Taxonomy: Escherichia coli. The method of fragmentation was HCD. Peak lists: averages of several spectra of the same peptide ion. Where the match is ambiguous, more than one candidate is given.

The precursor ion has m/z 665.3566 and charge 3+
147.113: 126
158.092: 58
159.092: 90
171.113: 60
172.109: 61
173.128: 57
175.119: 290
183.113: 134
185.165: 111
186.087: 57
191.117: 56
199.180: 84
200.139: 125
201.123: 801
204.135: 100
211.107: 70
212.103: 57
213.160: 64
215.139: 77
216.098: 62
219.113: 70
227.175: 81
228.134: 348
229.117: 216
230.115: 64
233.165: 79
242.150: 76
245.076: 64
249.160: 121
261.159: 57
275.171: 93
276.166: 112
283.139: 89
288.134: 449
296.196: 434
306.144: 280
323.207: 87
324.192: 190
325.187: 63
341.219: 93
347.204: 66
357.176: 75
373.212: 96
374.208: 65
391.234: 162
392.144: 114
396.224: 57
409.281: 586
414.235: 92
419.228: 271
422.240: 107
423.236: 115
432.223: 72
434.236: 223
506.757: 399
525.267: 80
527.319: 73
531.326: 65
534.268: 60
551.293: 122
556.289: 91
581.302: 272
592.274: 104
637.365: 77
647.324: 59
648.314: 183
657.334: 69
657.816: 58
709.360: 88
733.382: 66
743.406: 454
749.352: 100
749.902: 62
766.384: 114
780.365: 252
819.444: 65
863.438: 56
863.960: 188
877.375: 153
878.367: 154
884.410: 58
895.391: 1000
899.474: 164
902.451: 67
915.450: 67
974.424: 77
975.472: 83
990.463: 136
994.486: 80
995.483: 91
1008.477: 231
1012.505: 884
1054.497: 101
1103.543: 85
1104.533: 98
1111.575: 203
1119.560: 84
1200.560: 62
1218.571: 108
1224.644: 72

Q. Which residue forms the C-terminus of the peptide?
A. K (lysine).

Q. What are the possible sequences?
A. DLQGATLAIVPGDPDRVEK - 99%

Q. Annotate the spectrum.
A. 147.11 (y_1) | 201.12 (a_2) | 211.11 (b_2-H2O) | 212.10 (internal GAT-H2O) | 229.12 (b_2) | 230.12 (internal GAT) | 357.18 (b_3) | 506.76 (y_9^2) | 531.33 (y_4) | 556.29 (y_10^2) | 743.41 (y_6) | 819.44 (y_16^2) | 915.45 (y_8) | 994.49 (y_9-H2O) | 995.48 (y_9-NH3) | 1012.51 (y_9) | 1111.58 (y_10) | 1224.64 (y_11)

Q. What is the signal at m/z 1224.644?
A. The ion at m/z 1224.644 is y_11, corresponding to the last 11 residues (IVPGDPDRVEK), charge 1+.